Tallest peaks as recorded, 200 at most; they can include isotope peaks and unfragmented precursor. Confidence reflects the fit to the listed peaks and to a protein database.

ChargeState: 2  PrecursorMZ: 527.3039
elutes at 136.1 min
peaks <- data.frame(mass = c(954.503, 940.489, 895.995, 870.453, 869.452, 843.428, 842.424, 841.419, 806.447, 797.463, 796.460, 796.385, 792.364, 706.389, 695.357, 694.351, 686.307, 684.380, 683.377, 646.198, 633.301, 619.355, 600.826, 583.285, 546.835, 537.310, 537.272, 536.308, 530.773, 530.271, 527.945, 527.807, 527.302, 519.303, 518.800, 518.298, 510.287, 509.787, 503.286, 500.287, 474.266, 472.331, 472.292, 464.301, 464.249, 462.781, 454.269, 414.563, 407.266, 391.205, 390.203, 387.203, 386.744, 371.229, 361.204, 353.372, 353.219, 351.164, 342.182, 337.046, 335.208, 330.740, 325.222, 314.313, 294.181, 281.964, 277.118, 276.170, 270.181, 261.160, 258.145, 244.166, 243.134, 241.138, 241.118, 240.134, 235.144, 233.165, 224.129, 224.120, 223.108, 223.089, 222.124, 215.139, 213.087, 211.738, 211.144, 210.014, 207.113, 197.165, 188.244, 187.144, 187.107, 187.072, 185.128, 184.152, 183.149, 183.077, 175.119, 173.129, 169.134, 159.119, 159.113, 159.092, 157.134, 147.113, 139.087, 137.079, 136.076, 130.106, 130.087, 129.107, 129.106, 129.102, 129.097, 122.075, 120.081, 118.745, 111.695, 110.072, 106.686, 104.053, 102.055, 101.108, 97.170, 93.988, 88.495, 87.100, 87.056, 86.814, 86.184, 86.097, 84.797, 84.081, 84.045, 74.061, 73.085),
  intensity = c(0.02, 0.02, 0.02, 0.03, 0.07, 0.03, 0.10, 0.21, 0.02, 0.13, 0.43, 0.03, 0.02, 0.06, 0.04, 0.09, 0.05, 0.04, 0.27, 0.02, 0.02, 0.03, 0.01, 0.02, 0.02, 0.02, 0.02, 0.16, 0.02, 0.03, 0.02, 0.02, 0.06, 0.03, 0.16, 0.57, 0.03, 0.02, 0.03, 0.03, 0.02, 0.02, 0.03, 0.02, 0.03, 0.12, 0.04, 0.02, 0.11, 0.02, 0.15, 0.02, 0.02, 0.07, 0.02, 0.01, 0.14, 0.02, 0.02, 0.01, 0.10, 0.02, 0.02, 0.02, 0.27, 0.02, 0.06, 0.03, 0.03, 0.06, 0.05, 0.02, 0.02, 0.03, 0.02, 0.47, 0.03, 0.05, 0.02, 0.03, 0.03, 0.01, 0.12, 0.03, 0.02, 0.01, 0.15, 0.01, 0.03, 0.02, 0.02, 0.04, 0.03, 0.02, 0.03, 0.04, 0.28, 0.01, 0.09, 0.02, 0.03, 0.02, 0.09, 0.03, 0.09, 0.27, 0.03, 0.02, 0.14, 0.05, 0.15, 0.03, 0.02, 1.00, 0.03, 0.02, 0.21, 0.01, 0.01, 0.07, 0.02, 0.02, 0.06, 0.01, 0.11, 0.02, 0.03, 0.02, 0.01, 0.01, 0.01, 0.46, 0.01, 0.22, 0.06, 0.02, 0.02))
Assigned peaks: 84.045 imm(E-H2O) | 84.081 imm(K-NH3) | 86.097 imm(L/I) | 101.108 imm(K) | 102.055 a1 | 120.081 imm(F) | 129.102 y1-H2O | 130.087 y1-NH3 | 147.113 y1 | 215.139 int. EI-CO | 233.165 int. LF-CO | 240.134 b2-H2O | 241.118 b2-NH3 | 241.138 b2-H2O iso1 | 243.134 int. EI | 258.145 b2 | 261.160 int. LF | 276.170 y2-H2O | 277.118 int. FE | 294.181 y2 | 353.219 b3-H2O | 371.229 b3 | 390.203 int. LFE | 391.205 int. LFE iso1 | 407.266 y3 | 454.269 y7-NH3(2+) | 462.781 y7(2+) | 500.287 b4-H2O | 503.286 int. LFEI | 518.298 b4 | 519.303 b4 iso1 | 527.302 parent(2+) | 527.807 parent(2+) iso1 | 536.308 y4 | 537.272 int. FEIF | 537.310 y4 iso1 | 683.377 y5 | 684.380 y5 iso1 | 796.460 y6 | 797.463 y6 iso1
ID: EKLFEIFK
How sure: firm, 99%
Cleavages seen: 7 of 7 | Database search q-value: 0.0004 | Measured neutral mass: 1052.593 Da

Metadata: Organism: Drosophila melanogaster. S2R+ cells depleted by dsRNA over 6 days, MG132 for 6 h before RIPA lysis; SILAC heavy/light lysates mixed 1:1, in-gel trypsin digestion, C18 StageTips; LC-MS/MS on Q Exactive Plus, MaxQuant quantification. Sample details: strain: S2R+; material: cells; genotype: control knockdown (lacZ dsRNA). Proteolysis: trypsin. For these measurements the instrument was Q Exactive Plus and fragmentation was done by HCD.